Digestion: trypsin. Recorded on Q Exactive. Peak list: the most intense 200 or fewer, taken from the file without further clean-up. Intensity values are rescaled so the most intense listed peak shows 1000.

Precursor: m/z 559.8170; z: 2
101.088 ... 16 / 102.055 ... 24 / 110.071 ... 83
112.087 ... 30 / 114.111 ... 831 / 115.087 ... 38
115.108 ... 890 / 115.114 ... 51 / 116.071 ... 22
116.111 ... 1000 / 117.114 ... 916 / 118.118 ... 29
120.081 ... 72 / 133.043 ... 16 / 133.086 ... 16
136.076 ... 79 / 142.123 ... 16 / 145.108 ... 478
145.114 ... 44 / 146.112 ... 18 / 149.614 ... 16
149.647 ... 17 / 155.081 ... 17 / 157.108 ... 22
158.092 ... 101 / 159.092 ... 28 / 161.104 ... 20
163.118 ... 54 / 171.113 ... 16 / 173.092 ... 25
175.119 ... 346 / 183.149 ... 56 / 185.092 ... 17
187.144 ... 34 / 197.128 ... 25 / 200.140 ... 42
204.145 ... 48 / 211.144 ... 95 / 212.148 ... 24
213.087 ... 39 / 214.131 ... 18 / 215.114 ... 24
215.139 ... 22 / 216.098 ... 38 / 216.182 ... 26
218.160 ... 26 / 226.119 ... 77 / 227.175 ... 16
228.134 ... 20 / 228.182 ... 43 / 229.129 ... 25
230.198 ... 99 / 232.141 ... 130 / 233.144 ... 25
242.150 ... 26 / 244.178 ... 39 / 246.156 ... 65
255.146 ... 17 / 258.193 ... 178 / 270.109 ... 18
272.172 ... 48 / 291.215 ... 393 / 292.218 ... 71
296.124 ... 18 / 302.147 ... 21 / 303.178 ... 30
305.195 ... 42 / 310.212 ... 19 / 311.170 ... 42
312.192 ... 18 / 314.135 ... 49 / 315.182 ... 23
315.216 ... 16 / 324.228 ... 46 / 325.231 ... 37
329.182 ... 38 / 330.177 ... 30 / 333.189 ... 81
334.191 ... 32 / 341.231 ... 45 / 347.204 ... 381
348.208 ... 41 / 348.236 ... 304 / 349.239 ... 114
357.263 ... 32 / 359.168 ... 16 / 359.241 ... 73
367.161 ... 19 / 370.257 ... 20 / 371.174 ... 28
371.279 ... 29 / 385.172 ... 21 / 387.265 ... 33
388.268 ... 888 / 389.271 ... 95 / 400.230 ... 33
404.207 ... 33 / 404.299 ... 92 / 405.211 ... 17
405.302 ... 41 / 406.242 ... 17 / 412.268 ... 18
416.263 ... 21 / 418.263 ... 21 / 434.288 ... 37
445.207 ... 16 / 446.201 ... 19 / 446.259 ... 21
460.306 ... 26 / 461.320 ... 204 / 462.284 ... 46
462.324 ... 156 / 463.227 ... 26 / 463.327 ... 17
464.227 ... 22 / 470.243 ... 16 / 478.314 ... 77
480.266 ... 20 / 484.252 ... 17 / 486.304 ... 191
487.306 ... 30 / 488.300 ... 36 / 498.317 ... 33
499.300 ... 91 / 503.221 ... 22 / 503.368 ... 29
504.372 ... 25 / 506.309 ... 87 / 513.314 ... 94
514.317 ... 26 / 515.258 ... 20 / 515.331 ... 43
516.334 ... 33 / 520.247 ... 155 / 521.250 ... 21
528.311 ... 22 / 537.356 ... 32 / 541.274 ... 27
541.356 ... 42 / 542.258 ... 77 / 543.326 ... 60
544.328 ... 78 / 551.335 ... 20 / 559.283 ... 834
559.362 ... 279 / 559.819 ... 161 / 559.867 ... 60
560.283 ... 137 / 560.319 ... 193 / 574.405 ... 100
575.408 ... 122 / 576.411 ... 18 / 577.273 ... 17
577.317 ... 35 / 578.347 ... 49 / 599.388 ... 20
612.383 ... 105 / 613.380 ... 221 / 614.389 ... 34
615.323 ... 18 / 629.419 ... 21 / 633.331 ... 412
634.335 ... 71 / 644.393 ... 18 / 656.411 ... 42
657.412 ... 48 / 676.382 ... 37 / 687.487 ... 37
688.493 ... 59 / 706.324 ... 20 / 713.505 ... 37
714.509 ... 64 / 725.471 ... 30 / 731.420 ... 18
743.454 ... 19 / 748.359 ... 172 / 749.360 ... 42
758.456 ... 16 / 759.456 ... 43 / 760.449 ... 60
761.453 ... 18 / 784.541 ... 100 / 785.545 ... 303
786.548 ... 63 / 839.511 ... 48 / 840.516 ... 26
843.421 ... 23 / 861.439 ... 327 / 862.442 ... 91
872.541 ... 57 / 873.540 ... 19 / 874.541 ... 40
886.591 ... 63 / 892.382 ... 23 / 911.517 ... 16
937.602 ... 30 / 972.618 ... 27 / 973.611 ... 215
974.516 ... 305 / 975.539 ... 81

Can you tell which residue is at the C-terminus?
R, that is, arginine.

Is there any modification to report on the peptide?
Affirmative: an iTRAQ 4-plex tag on the N-terminus.

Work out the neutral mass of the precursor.
1117.619 Da, the result of (m/z minus 1.00728) times 2.

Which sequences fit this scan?
[iTRAQ4plex]-ILDLGSGSGR - 99%

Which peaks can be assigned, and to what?
175.12 (y1), 232.14 (y2), 463.23 (y5), 520.25 (y6), 633.33 (y7), 748.36 (y8), 861.44 (y9), 258.19 (b1), 371.28 (b2), 486.30 (b3), 599.39 (b4), 656.41 (b5), 157.11 (y1-H2O), 158.09 (y1-NH3), 214.13 (y2-H2O), 215.11 (y2-NH3), 302.15 (y3-NH3), 359.17 (y4-NH3), 446.20 (y5-NH3), 503.22 (y6-NH3), 615.32 (y7-H2O), 230.20 (a1), 559.82 (precursor++), 112.09 (imm(R-NH3)), 145.11 (cleaved tag), 114.11 (reporter ion), 115.11 (reporter ion), 115.11 (reporter ion), 116.11 (reporter ion), 117.11 (reporter ion), 118.12 (reporter ion isotope), 146.11 (cleaved tag isotope), 233.14 (y2 isotope), 487.31 (b3 isotope), 521.25 (y6 isotope), 560.32 (precursor++ isotope), 634.34 (y7 isotope), 749.36 (y8 isotope), 862.44 (y9 isotope)